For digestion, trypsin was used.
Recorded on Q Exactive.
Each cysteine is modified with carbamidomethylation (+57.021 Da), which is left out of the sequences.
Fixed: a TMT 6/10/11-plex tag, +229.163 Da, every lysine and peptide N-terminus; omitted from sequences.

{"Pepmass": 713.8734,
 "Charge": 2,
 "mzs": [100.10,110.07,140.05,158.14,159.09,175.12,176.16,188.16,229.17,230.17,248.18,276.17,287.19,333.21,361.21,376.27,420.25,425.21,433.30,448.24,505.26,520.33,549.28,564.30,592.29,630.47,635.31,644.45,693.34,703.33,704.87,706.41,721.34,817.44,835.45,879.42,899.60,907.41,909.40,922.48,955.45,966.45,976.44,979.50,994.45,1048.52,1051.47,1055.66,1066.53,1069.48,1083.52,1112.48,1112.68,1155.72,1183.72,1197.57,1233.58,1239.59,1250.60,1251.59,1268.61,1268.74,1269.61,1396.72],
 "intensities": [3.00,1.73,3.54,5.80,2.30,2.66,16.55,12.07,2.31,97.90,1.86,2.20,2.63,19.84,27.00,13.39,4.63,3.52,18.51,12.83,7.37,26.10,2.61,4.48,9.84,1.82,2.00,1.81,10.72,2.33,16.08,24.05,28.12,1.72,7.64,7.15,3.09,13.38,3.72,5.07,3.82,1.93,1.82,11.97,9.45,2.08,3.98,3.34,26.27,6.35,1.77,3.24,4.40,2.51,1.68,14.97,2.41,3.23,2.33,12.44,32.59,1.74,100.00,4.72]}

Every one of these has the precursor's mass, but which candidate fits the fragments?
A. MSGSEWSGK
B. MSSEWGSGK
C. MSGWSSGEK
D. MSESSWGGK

Answer: A (MSGSEWSGK).

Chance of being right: 0.99
What each peak is: y1 = 376.27; y2 = 433.30; y3 = 520.33; y4 = 706.41; y5 = 835.45; y6 = 922.48; y7 = 979.50; y8 = 1066.53; b1 = 361.21; b2 = 448.24; b3 = 505.26; b4 = 592.29; b5 = 721.34; b6 = 907.41; b7 = 994.45; b8 = 1051.47; y5-H2O = 817.44; y8-H2O = 1048.52; b5-H2O = 703.33; b7-H2O = 976.44; a1 = 333.21; a2 = 420.25; a4 = 564.30; a5 = 693.34; a6 = 879.42; a7 = 966.45; prec-H2O++ = 704.87; imm(W) = 159.09; tag ion = 230.17